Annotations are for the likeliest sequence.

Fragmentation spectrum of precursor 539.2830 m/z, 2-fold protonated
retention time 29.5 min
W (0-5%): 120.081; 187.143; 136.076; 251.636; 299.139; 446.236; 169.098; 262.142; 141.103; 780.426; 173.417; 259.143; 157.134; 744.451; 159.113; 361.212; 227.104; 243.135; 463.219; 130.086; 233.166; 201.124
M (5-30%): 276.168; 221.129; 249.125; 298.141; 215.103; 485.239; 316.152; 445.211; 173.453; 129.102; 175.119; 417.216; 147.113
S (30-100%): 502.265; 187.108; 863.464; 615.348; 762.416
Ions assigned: imm. F (120.081), y1 (175.119), a2 (187.108), VT internal (201.124), b2 (215.103), TF-CO internal (221.129), PE internal (227.104), TF internal (249.125), y4++ (251.636), y2-NH3 (259.143), y2 (276.168), b3-H2O (298.141), b3 (316.152), b4-H2O (445.211), b4 (463.219), y4-NH3 (485.239), y4 (502.265), y5 (615.348), y6 (762.416), y7 (863.464)
First choice: N[Deamidated]VTFIPETR [0.99]
PTMs: deamidation on N1 | Chemical formula: C48H76N12O16 | Theoretical neutral mass: 1076.5502 Da | Explained intensity: 84% | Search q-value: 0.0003 | Protein match: Phosphoglycerate kinase (pgk, Q8RFN7) | Protein positions: 87-95 | Neutral mass: 1076.551 Da | Order taken from the database: N1-V2, P6-E7

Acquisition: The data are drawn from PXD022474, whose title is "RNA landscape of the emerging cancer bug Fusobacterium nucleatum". organism=Fusobacterium nucleatum subsp. nucleatum ATCC 23726. Conditions of this sample: strain: ATCC 23726. The digest was prepared with trypsin. The spectra come from Orbitrap Fusion, and fragmentation was by HCD.